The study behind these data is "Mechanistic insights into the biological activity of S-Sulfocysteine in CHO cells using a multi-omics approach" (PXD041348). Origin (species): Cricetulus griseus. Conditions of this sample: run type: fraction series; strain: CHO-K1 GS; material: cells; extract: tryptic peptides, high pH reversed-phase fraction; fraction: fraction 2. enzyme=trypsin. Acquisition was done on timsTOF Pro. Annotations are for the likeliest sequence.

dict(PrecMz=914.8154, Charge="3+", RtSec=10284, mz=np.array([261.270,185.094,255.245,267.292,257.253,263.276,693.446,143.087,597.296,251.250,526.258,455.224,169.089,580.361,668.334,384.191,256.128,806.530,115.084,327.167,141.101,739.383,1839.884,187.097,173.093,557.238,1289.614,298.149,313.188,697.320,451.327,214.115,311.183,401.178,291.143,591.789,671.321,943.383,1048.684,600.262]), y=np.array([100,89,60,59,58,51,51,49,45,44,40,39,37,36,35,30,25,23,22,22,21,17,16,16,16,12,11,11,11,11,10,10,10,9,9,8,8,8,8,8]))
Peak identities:
  451.327 y1 +K[TMTpro]
  580.361 y2 +E
  693.446 y3 +L
  806.530 y4 +L
  185.094 b2 +[Acetyl]-AA
  256.128 b3 +A
  327.167 b4 +A
  384.191 b5 +G
  455.224 b6 +A
  526.258 b7 +A
  597.296 b8 +A
  668.334 b9 +A
  739.383 b10 +A
  557.238 int(PAEMGA)
Candidate peptides:
1. [Acetyl]-AAAAGAAAAAAAEGEAPAEMGALLLEK[TMTpro]	0.99
Modifications: acetylation on the N-terminus and a TMTpro tag on K27; Formula: C112[13C]7H197N29[15N]2O40S; Explained intensity: 41%; Backbone bonds with an ion: 13 of 26; From protein: [histone H3]-lysine(9) N-methyltransferase (Ehmt2, A0A8C2MXF1); Position in protein: 2-28